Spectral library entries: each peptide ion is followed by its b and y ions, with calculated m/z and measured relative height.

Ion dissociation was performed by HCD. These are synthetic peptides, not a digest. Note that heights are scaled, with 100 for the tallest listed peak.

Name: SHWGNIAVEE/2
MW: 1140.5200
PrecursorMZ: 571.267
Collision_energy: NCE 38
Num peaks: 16
148.060 90 y1
225.098 85 b2
277.103 23 y2
291.625 2 b5²⁺
348.167 8 b6²⁺
376.171 4 y3
383.685 3 b7²⁺
411.178 55 b3
468.199 16 b4
497.741 1 b9²⁺
582.242 80 b5
674.336 4 y6
695.326 100 b6
766.363 80 b7
865.432 13 b8
994.474 2 b9

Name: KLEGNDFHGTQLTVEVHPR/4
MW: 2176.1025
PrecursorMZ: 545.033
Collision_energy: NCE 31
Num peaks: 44
137.082 2 y3³⁺
175.119 12 y1
205.119 19 y3²⁺
242.186 8 b2
254.653 22 y4²⁺
272.172 64 y2
319.174 11 y5²⁺
368.709 19 y6²⁺
371.229 7 b3
409.231 63 y3
419.233 12 y7²⁺
458.581 7 y12³⁺
471.227 11 b8²⁺
475.775 3 y8²⁺
481.241 16 b13³⁺
499.738 5 b9²⁺
507.604 19 y13³⁺
508.299 64 y4
514.263 2 b14³⁺
545.946 10 y14³⁺
550.262 17 b10²⁺
590.328 2 y10²⁺
602.968 4 y16³⁺
614.291 71 b11²⁺
618.838 13 y11²⁺
635.987 3 b17³⁺
637.342 100 y5
645.982 8 y17³⁺
657.320 40 b6
670.833 42 b12²⁺
683.676 7 y18³⁺
687.368 11 y12²⁺
721.357 29 b13²⁺
736.410 64 y6
770.891 8 b14²⁺
804.389 11 b7
835.413 18 b15²⁺
837.458 30 y7
884.947 5 b16²⁺
903.948 9 y16²⁺
941.448 3 b8
950.542 5 y8
968.469 4 y17²⁺
1099.517 3 b10

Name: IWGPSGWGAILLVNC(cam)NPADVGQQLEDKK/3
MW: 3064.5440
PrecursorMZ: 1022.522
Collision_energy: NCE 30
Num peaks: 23
147.113 36 y1
275.208 47 y2
300.171 60 b2
357.192 38 b3
390.235 31 y3
522.788 21 y9²⁺
632.361 19 y5
664.346 76 y12²⁺
858.404 39 y15²⁺
912.436 25 b9
945.500 80 y8
964.481 30 y17²⁺
1044.568 63 y9
1077.565 34 y19²⁺
1138.604 44 b11
1141.594 63 y21²⁺
1159.595 40 y10
1230.632 31 y11
1263.145 33 y23²⁺
1327.685 96 y12
1355.187 43 y25²⁺
1383.698 100 y26²⁺
1441.728 36 y13

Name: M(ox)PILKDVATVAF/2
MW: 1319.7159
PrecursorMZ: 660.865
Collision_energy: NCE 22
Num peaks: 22
166.086 20 y1
237.123 48 y2
245.095 5 b2
336.192 7 y3
358.180 7 b3
437.239 4 y4
442.749 2 b8²⁺
471.264 4 b4
493.273 19 b9²⁺
542.807 70 b10²⁺
578.326 100 b11²⁺
587.348 2 y11²⁺
599.359 2 b5
714.385 2 b6
813.454 5 b7
850.467 3 y8
884.491 11 b8
963.551 4 y9
985.539 21 b9
1076.635 4 y10
1084.607 29 b10
1155.644 8 b11

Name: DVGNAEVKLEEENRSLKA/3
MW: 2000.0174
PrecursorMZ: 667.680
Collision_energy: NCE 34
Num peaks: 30
215.103 100 b2
218.150 40 y2
272.124 22 b3
331.234 3 y3
344.709 5 y6²⁺
386.167 7 b4
409.230 2 y7²⁺
418.266 4 y4
457.204 9 b5
473.751 3 y8²⁺
538.273 3 y9²⁺
574.367 4 y5
586.247 2 b6
594.815 9 y10²⁺
658.862 29 y11²⁺
688.410 15 y6
708.396 23 y12²⁺
772.918 17 y13²⁺
792.387 2 b14²⁺
808.436 21 y14²⁺
817.453 12 y7
835.903 2 b15²⁺
865.458 12 y15²⁺
892.445 2 b16²⁺
893.968 83 y16²⁺
943.503 2 y17²⁺
946.495 20 y8
1075.538 31 y9
1188.622 32 y10
1316.717 9 y11

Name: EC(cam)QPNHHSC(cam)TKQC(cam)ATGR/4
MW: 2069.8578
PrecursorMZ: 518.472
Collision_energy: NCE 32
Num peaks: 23
175.119 3 y1
232.140 6 y2
290.081 11 b2
333.188 17 y3
346.661 2 y6²⁺
404.225 24 y4
410.708 7 y7²⁺
435.864 10 y11³⁺
461.232 3 y8²⁺
481.551 26 y12³⁺
519.565 11 y13³⁺
541.247 9 y9²⁺
551.916 100 y14³⁺
564.256 36 y5
584.763 23 y10²⁺
647.946 2 y16³⁺
653.293 36 y11²⁺
692.314 26 y6
721.822 17 y12²⁺
820.409 3 y7
827.370 6 y14²⁺
921.457 2 y8
1081.488 2 y9

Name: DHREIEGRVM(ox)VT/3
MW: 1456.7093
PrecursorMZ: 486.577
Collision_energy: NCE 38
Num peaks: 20
110.071 30 immonium H
120.066 100 y1
205.101 20 b3²⁺
219.134 10 y2
253.093 45 b2
269.622 59 b4²⁺
326.164 24 b5²⁺
390.685 12 b6²⁺
409.194 19 b3
465.238 7 y4
497.247 64 b8²⁺
525.268 7 y9²⁺
538.237 39 b4
546.781 35 b9²⁺
603.319 13 y10²⁺
620.299 43 b10²⁺
651.321 9 b5
678.360 16 y6
780.363 8 b6
807.403 18 y7

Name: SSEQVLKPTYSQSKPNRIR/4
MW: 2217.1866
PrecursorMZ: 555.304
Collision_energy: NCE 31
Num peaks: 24
175.071 15 b2
175.119 5 y1
304.114 2 b3
416.898 3 y10³⁺
432.173 6 b4
435.767 5 y7²⁺
482.932 26 y12³⁺
499.796 6 y8²⁺
525.630 24 y13³⁺
531.241 8 b5
543.312 20 y9²⁺
563.325 7 y14³⁺
596.348 27 y15³⁺
624.844 8 y10²⁺
639.034 35 y16³⁺
644.325 5 b6
675.368 11 y11²⁺
682.048 55 y17³⁺
711.059 30 y18³⁺
723.894 100 y12²⁺
782.404 3 b14²⁺
787.942 12 y13²⁺
844.484 12 y14²⁺
894.018 3 y15²⁺

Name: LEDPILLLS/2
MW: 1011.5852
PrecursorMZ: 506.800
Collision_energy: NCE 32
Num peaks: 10
106.050 18 y1
219.134 47 y2
243.134 12 b2
332.218 2 y3
358.161 15 b3
455.214 11 b4
568.298 40 b5
655.439 2 y6
681.382 100 b6
794.466 58 b7

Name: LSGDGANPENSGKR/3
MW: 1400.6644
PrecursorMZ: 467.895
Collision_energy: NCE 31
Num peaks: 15
175.119 16 y1
201.123 23 b2
258.145 5 b3
360.235 5 y3
394.206 30 y7²⁺
451.228 22 y8²⁺
515.257 25 y10²⁺
561.310 23 y5
572.771 10 y11²⁺
601.281 35 y12²⁺
615.273 8 b7
644.797 62 y13²⁺
690.353 8 y6
787.406 100 y7
901.449 18 y8